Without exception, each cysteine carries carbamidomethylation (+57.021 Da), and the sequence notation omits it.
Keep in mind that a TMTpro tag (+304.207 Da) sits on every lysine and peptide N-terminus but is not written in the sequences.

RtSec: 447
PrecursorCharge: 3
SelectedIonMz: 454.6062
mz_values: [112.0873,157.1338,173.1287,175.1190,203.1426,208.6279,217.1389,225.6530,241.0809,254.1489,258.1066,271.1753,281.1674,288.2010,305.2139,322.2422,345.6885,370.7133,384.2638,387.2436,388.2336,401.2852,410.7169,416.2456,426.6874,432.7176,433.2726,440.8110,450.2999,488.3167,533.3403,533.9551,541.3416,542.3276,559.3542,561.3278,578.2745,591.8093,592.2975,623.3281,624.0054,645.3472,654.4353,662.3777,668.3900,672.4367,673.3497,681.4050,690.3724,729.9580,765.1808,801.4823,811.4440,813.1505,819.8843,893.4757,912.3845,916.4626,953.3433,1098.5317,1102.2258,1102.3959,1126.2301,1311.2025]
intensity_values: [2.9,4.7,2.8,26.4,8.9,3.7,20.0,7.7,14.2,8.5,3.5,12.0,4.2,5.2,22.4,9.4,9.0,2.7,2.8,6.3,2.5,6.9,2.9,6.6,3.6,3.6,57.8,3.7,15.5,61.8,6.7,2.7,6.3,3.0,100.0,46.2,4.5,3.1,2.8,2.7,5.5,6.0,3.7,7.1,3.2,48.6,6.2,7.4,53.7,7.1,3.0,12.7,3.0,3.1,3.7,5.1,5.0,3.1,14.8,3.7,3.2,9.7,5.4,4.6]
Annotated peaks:
175.1190  y1 +R
288.2010  y2 +L
401.2852  y3 +L
488.3167  y4 +S
559.3542  y5 +A
672.4367  y6 +L
801.4823  y7 +E
433.2726  b1 +Q
561.3278  b2 +Q
690.3724  b3 +E
271.1753  y2-NH3
384.2638  y3-NH3
541.3416  y5-H2O
542.3276  y5-NH3
654.4353  y6-H2O
673.3497  b3-NH3
533.3403  a2
662.3777  a3
681.4050  parent^2
258.1066  QE internal
112.0873  R-NH3 immonium
305.2139  tag ion
Interpretation: QQELASLLR
Confidence: 0.99
Mods: only the fixed ones | Calculated mass: 1360.7999 Da | Intensity explained: 67% | Backbone bonds with an ion: 8 of 8 | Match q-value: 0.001 | Species: Homo sapiens | Neutral mass: 1360.797 Da | Residues the ladder does not order: none

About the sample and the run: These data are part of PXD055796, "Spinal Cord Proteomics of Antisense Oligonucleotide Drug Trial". Organism: Homo sapiens. Sample details: run type: fraction series; material: spinal cord tissue; extract: high-pH reversed-phase peptide fraction; fraction: 86. Protein digestion was performed with trypsin. The measurements used Orbitrap Astral as the mass spectrometer and HCD for fragmentation.